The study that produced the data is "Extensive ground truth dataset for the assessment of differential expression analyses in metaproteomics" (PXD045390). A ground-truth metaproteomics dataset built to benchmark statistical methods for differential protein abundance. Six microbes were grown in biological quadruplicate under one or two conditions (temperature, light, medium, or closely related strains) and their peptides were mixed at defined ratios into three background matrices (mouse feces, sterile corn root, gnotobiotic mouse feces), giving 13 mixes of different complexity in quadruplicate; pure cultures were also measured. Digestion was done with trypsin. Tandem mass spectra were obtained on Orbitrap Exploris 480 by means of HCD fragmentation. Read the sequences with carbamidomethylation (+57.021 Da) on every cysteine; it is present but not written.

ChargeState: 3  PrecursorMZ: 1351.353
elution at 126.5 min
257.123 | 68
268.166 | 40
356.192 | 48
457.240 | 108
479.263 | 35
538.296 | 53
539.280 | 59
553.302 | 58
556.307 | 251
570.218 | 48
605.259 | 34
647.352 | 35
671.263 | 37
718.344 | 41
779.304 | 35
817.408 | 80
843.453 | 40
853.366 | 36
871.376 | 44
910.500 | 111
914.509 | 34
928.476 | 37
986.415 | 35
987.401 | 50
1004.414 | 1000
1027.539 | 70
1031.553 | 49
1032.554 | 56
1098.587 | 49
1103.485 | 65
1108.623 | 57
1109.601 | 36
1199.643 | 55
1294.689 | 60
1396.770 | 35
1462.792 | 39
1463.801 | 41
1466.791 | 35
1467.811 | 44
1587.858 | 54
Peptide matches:
1. TVQQVPVGTPTPPGVQPAPVAPLPSYEQLVPQGGDDTSLD (confidence 0.60)
Precursor neutral mass: 4051.037 Da
Matched peaks: 1004.414 (y10); 556.307 (b5); 910.500 (b9); 457.240 (b4); 257.123 (int. QQ); 1103.485 (y11); 539.280 (b5-NH3); 538.296 (b5-H2O); 570.218 (int. PQGGDD); 356.192 (int. VQQ); 718.344 (int. PSYEQL); 268.166 (int. APV); 479.263 (int. PPGVQ); 986.415 (y10-H2O); 779.304 (y8); 605.259 (int. PSYEQ)